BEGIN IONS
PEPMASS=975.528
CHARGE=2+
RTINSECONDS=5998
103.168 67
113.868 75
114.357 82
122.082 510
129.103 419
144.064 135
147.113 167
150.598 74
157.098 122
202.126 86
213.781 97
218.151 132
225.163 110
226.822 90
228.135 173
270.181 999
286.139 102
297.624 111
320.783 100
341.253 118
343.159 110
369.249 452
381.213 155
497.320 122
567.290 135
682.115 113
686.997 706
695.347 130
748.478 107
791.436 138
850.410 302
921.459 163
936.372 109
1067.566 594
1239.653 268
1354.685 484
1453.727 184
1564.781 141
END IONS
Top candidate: GVIVQVDATPFKQWYAK
Confidence: 99%
Runners-up: none
Modified residues: none
Theoretical neutral mass: 1949.0411 Da
Backbone bonds with an ion: 12 of 16
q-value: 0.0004
Residues whose order the peaks leave open: G1-V2, A8-T9, P10-K12
Explained peaks:
ion	m/z
y1	147.11
y2	218.15
y3	381.21
y4	567.29
y5	695.35
y8	1067.57
y10	1239.65
y11	1354.69
y12	1453.73
b2	157.10
b3	270.18
b4	369.25
y13-NH3	1564.78
a2	129.10
a4	341.25
internal-VQ	228.14
internal-VDA	286.14
internal-QVD	343.16

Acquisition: The biological material was derived from Paramecium tetraurelia. Recorded for this sample: material: whole-cell extract; time: beginning of sexual cycle (meiosis); medium: WGP medium, then starved; extract: anti-FLAG immunoprecipitate. The protease here was trypsin. For these measurements the instrument was Q Exactive.